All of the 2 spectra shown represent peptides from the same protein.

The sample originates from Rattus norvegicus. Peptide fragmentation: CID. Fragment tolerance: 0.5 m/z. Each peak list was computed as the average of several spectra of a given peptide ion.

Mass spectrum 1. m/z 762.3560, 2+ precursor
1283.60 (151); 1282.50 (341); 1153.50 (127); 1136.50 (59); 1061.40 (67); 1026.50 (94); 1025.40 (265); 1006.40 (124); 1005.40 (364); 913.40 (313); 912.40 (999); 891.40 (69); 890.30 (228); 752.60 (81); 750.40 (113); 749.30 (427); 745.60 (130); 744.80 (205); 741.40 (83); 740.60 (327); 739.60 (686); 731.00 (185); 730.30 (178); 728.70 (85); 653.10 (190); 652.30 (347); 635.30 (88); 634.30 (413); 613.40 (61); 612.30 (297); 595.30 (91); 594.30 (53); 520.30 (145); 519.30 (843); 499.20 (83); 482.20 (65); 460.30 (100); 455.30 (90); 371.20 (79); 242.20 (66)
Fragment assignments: 519.30 -> y4, 634.30 -> y5, 749.30 -> y6, 912.40 -> y7, 1025.40 -> y8, 1153.50 -> y9, 1282.50 -> y10, 242.20 -> b2, 371.20 -> b3, 499.20 -> b4, 612.30 -> b5, 890.30 -> b7, 1005.40 -> b8, 1136.50 -> y9-NH3, 482.20 -> b4-NH3, 594.30 -> b5-H2O, 595.30 -> b5-NH3, 520.30 -> y4 13C, 613.40 -> b5 13C, 635.30 -> y5 13C, 750.40 -> y6 13C, 891.40 -> b7 13C, 913.40 -> y7 13C, 1006.40 -> b8 13C, 1026.50 -> y8 13C, 1283.60 -> y10 13C
Assignment: LQEQIYDDPM(+15.99)QK
Est. probability: 0.99

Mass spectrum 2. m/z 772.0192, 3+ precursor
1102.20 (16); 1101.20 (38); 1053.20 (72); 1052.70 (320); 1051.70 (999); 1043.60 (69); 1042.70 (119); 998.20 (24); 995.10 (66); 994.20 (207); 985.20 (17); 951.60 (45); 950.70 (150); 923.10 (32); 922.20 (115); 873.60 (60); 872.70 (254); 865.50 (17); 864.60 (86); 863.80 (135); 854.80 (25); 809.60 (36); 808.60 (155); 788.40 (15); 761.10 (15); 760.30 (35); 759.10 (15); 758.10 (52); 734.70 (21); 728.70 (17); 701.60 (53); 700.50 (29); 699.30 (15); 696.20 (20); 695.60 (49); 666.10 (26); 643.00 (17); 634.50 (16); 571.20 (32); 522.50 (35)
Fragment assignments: 700.50 -> y12^2, 758.10 -> y13^2, 808.60 -> y14^2, 872.70 -> y15^2, 922.20 -> y16^2, 950.70 -> y17^2, 994.20 -> y18^2, 1051.70 -> y19^2, 1101.20 -> y20^2, 1042.70 -> y19-H2O^2, 863.80 -> y15-H2O^2 or y15-NH3^2
Assignment: IVDSGVQTDDEETADRSYASR
Est. probability: 0.99

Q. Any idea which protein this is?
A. Protein piccolo (Pclo, Q9JKS6).